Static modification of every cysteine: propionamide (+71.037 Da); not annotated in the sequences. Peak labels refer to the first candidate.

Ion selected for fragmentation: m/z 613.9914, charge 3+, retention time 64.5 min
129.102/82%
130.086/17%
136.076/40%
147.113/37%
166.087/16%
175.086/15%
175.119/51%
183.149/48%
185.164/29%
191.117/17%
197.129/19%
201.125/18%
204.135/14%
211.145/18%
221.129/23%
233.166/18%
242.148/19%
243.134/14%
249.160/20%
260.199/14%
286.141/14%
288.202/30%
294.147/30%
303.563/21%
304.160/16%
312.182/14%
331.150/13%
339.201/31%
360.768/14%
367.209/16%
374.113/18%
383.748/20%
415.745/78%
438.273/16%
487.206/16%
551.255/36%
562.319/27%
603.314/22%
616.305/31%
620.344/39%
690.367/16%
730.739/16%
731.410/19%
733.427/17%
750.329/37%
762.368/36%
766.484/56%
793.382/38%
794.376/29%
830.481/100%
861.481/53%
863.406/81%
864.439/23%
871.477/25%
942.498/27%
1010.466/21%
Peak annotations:
147.11: y1 +K
294.15: y2 +M(ox)
620.34: y5 +QVV
733.43: y6 +L
830.48: y7 +P
415.75: y7(2+)
750.33: b6
863.41: b7 +L
1010.47: b8 +F
129.10: y1-18
130.09: y1-17
603.31: y5-17
766.48: y7-64
221.13: a2
339.20: internal PLQ
438.27: internal PLQV
487.21: internal DEEL
Call: TFKDEELFPLQVVM(ox)K
Est. probability: 99%
Calculated mass: 1838.9488 Da
Explained intensity: 43%
Cleavages seen: 7 of 14
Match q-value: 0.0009
Protein's organism: Bos taurus
Residues whose order the peaks leave open: T1-E6, Q11-V13

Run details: Material from Bos taurus was analysed. Sample details: strain: German Holstein; material: kidney cortex and medulla; medium: total mixed ration, 15% crude protein. Digestion of the proteins employed trypsin. For these measurements the instrument was Q Exactive HF.